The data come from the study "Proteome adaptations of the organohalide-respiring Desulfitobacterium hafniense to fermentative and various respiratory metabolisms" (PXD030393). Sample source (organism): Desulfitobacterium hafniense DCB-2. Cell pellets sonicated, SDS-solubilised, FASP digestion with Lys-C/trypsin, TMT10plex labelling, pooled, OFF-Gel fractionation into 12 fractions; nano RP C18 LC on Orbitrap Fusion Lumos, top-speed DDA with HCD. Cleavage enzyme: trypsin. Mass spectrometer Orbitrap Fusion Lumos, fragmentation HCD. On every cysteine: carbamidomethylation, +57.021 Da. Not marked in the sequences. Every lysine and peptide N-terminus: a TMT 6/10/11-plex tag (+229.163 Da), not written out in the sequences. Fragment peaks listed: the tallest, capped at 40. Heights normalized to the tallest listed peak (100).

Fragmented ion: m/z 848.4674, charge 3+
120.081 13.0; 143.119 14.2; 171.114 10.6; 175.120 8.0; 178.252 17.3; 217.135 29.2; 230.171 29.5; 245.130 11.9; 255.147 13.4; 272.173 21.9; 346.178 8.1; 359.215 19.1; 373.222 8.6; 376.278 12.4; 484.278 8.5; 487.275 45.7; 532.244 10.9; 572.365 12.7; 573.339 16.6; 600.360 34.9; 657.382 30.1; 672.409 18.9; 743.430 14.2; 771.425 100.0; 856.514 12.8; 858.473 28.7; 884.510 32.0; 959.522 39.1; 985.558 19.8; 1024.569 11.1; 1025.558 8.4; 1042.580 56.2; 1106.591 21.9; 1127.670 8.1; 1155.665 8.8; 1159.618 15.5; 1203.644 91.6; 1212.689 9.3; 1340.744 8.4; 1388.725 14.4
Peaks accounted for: b5 = 771.425; y11 = 1203.644; b8 = 1042.580; b2 = 487.275; y9 = 959.522; b3 = 600.360; b6 = 884.510; b4 = 657.382; cleaved tag = 230.171; int. PF-CO = 217.135; y8 = 858.473; y10 = 1106.591; y2 = 272.173; b7 = 985.558; b1 = 359.215; y6 = 672.409; y5 = 573.339; y13 = 1388.725; a5 = 743.430; int. IG-CO = 143.119; y2-NH3 = 255.147; imm. F = 120.081; a6 = 856.514; a3 = 572.365; int. PF = 245.130; b8-H2O = 1024.569; int. PFTGE = 532.244; int. IG = 171.114; b10 = 1212.689; b9 = 1155.665; y3 = 373.222; b8-NH3 = 1025.558; b11 = 1340.744; a9 = 1127.670; int. PFT = 346.178; y1 = 175.120
Hits:
1. EQIGNLTGIGQPFTGEVSLTPR, probability 0.99
Mods: only the fixed ones
Mass error: +8.2 ppm
Bond coverage: 19 of 21
Species: Desulfitobacterium hafniense
Neutral mass: 2542.380 Da
Order not fixed by the main ion series: G15-E16, S18-L19